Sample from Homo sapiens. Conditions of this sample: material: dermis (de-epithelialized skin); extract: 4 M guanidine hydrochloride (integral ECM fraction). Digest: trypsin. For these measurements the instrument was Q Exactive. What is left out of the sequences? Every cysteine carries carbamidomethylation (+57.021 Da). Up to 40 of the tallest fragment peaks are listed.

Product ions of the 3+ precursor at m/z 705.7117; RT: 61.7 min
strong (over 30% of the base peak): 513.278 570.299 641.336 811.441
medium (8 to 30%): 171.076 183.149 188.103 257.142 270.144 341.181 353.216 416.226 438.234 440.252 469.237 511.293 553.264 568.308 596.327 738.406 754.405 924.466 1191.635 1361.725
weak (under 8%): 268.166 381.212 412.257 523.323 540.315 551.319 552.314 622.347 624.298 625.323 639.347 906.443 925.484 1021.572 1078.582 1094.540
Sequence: GLP(ox)GVAGAVGEP(ox)GPLGIAGPP(ox)GAR - 65%
Assignments:
171.076 internal P(ox)G
257.142 y5^2
268.166 internal GPL
270.144 internal P(ox)GV
341.181 b4
381.212 internal P(ox)GPL
412.257 a5
416.226 y4
438.234 internal P(ox)GPLG
440.252 b5
469.237 internal P(ox)GVAGA
511.293 b6
513.278 y5
540.315 a7
551.319 internal P(ox)GPLGI
553.264 y6-17
568.308 b7
570.299 y6
596.327 y13^2
624.298 y7-17
639.347 b8
641.336 y7
738.406 b9
811.441 y9
924.466 b11
1021.572 y11
1078.582 y12
1094.540 b13
1191.635 y13
1361.725 b16